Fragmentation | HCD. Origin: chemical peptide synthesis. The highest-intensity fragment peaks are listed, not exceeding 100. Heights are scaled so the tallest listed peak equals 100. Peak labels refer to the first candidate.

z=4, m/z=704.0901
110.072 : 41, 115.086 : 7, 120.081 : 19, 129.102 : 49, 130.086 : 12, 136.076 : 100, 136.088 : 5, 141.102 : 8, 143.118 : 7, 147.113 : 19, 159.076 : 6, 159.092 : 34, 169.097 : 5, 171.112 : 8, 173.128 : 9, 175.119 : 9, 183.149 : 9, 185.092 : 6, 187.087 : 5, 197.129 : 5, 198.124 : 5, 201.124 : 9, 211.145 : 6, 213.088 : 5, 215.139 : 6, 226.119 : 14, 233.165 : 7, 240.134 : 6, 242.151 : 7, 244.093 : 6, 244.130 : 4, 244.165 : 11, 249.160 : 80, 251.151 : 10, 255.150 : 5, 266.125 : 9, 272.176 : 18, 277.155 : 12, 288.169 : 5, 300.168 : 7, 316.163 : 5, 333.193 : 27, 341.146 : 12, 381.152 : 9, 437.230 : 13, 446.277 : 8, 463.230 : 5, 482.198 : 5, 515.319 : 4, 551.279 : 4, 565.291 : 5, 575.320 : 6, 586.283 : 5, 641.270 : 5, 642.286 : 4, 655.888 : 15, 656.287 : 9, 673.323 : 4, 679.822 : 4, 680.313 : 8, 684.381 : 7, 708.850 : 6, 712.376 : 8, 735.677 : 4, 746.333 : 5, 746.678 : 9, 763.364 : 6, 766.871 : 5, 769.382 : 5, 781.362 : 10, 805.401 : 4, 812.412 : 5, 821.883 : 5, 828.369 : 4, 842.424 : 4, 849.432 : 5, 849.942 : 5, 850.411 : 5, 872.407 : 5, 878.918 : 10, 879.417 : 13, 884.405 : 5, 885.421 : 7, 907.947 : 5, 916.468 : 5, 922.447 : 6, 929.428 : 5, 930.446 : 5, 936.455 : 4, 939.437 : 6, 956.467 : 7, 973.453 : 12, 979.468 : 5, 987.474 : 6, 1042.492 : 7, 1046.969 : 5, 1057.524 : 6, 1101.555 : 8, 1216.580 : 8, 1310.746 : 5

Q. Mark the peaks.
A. 147.113 y1; 333.193 y2; 446.277 y3; 575.320 y4; 288.169 y4²⁺; 712.376 y5; 872.407 y6; 973.453 y7; 1101.555 y8; 551.279 y8²⁺; 1216.580 y9; 708.850 y11²⁺; 878.918 y14²⁺; 586.283 y14³⁺; 746.678 y18³⁺; 277.155 b2; 463.230 b3; 956.467 b7; 1057.524 b8; 129.102 y1-H2O; 130.086 y1-NH3; 316.163 y2-NH3; 821.883 y13-NH3²⁺; 939.437 b7-NH3; 1042.492 b17-H2O²⁺; 249.160 a2; 173.128 SL-CO internal; 198.124 PQ-CO internal; 201.124 SL internal; 226.119 PQ internal; 244.093 QD internal; 244.130 DK internal; 251.151 IH internal; 266.125 HQ internal; 272.176 IW-CO internal; 300.168 IW internal; 341.146 PQD internal; 381.152 HQD internal; 437.230 WIH internal; 482.198 HQDT internal; 565.291 WIHQ internal; 656.287 PQDSLD internal; 110.072 imm H; 136.076 imm Y; 159.092 imm W; 879.417 y14²⁺ isotope

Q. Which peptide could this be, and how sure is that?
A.
1. YIWIHQDTPQDSLDKTC[+57.0215]HEIWK - 0.99

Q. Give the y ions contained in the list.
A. y1, y2, y3, y4, y5, y6, y7, y8, y9, y11, y14 and y18.